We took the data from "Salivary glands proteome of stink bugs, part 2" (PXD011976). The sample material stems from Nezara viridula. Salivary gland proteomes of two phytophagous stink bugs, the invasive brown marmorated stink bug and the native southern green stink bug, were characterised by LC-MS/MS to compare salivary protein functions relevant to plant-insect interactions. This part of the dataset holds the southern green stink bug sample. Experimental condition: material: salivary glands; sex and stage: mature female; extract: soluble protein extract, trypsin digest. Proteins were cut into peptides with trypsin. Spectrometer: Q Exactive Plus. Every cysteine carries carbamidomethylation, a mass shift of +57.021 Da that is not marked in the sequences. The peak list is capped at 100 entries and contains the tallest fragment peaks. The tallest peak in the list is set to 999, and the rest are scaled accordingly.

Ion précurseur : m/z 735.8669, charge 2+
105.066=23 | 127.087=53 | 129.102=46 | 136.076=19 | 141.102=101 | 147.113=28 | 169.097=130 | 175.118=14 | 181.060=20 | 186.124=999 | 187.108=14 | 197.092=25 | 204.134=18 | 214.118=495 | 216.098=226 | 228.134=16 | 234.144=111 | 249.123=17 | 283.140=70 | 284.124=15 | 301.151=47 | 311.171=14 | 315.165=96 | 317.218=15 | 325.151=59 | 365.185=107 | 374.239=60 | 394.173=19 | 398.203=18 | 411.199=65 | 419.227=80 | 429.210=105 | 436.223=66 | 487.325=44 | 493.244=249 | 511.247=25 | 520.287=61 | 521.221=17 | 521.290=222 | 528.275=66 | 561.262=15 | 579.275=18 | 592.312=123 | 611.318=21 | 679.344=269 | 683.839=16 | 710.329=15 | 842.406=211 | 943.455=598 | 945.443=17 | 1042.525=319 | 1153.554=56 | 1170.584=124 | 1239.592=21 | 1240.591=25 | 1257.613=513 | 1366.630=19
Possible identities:
* NVSQVTYSVGAMSK	very high, 99%
Mods: none | Monoisotopic mass: 1469.7184 Da | Error: +0.6 ppm | Share of listed intensity explained: 85% | Backbone bonds with an ion: 12 of 13 | Protein's organism: Nezara viridula
Explained peaks: 186.124: a2, 943.455: y9, 1257.613: y12, 214.118: b2, 1042.525: y10, 679.344: y7, 493.244: y5, 216.098: internal SQ, 842.406: y8, 169.097: internal VS-H2O, 1170.584: y11, 592.312: y6, 234.144: y2, 365.185: y3, 429.210: b4, 315.165: internal VSQ, 283.140: b3-H2O, 436.223: y4, 528.275: b5, 411.199: b4-H2O, 1153.554: y11-NH3, 301.151: b3, 129.102: y1-H2O, 147.113: y1, 197.092: b2-NH3, 511.247: b5-NH3, 1240.591: y12-NH3, 611.318: b6-H2O, 1239.592: y12-H2O, 136.076: immonium Y, 228.134: internal QV, 284.124: b3-NH3, 187.108: internal VS